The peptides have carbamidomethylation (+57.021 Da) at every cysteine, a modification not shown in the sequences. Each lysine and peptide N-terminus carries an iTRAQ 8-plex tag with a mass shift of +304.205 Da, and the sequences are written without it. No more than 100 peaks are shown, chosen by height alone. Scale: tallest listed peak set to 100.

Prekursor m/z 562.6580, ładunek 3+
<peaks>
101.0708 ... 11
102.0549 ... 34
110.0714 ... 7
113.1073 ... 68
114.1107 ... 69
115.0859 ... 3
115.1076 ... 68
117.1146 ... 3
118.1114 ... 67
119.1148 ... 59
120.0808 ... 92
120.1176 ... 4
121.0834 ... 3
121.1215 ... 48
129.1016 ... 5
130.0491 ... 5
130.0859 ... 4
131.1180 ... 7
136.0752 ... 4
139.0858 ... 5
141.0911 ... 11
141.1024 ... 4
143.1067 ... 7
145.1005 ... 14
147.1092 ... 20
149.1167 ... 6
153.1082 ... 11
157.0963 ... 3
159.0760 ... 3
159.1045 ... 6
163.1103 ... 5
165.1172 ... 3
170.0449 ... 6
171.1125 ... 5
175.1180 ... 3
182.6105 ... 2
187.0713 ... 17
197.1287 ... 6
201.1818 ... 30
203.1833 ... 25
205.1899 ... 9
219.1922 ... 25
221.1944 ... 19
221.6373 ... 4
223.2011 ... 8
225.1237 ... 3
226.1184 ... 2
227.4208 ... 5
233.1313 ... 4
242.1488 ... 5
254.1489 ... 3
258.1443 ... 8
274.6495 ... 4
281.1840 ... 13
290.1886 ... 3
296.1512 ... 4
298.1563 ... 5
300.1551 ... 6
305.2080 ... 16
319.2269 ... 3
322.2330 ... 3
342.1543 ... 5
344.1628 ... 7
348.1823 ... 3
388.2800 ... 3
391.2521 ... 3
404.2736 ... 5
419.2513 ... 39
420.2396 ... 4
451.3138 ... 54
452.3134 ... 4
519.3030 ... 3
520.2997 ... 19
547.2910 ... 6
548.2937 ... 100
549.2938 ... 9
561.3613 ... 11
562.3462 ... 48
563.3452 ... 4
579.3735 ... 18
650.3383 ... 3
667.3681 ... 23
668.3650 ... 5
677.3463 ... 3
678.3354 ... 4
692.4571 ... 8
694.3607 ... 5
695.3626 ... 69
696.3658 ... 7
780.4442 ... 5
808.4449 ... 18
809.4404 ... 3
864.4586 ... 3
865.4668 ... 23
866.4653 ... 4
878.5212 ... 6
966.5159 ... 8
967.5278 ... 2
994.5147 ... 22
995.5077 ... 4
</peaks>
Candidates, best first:
1. NEFLGELQK - 99%
PTMs: only the fixed ones
Molecular formula: C62[13C]14H124N18[15N]2O22
Intensity explained: 64%
Bonds covered: 8 of 8
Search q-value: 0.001
Neutral mass: 1684.952 Da
Order taken from the database: none
Fragment ions: 101.0708 imm. Q, 102.0549 imm. E, 113.1073 reporter, 114.1107 reporter, 115.1076 reporter, 117.1146 reporter, 118.1114 reporter, 119.1148 reporter, 120.1176 reporter, 121.1215 reporter, 159.0760 internal GE-CO, 171.1125 internal LG, 187.0713 internal GE, 242.1488 internal LQ, 290.1886 y2^2, 300.1551 internal LGE, 305.2080 cleaved tag, 391.2521 a1, 419.2513 b1, 451.3138 y1, 452.3134 y1 M+1, 520.2997 a2, 548.2937 b2, 549.2938 b2 M+1, 561.3613 y2-H2O, 579.3735 y2, 667.3681 a3, 677.3463 b3-H2O, 678.3354 b3-NH3, 692.4571 y3, 695.3626 b3, 696.3658 b3 M+1, 808.4449 b4, 865.4668 b5, 866.4653 b5 M+1, 878.5212 y5, 966.5159 a6, 967.5278 a6 M+1, 994.5147 b6

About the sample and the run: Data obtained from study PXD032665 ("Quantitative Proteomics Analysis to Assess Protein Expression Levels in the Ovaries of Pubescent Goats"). The biological material was derived from Capra hircus. Conditions of this sample: strain: Anhui white goat; material: ovary; itraq mix: prepubertal and pubertal ovaries. The peptides come from proteins digested with trypsin. The experiment used Q Exactive HF as its mass spectrometer.